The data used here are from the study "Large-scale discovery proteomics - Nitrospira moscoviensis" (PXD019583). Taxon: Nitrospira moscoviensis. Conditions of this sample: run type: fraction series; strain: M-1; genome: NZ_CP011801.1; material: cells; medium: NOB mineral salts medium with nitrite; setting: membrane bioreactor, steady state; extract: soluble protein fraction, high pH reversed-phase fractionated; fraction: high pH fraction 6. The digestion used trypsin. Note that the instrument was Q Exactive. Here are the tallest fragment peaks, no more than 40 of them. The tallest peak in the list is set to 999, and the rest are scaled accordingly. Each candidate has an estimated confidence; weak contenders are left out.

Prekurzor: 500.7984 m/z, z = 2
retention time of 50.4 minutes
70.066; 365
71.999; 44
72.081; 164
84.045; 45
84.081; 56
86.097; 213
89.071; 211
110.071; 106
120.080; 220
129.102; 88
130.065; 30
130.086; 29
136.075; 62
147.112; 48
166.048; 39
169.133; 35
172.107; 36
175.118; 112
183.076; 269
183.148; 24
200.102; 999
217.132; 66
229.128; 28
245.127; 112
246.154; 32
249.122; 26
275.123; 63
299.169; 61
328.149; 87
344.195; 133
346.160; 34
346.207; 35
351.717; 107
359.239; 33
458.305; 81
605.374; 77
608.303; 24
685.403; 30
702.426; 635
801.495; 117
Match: AQVPFVIAR (very strong, 99%)
PTMs: none
Theoretical neutral mass: 999.5866 Da
Share of listed intensity explained: 79%
Protein match: Putative Adenosylhomocysteine nucleosidase (NITMOv2_0720, A0A0K2G857)
Residues: 193-201
Protein's organism: Nitrospira moscoviensis
Precursor neutral mass: 999.582 Da
Stretches of unproven order: A1-Q2
Fragment annotation: 200.102 = b2; 702.426 = y6; 70.066 = immonium P; 183.076 = b2-NH3; 120.080 = immonium F; 86.097 = immonium L/I; 72.081 = immonium V; 344.195 = internal-VPF; 801.495 = y7; 245.127 = internal-PF; 175.118 = y1; 351.717 = y6 2+; 458.305 = y4; 605.374 = y5; 217.132 = internal-PF-CO; 299.169 = b3; 84.045 = immonium Q-NH3; 172.107 = a2; 359.239 = y3; 246.154 = y2; 685.403 = y6-NH3; 229.128 = y2-NH3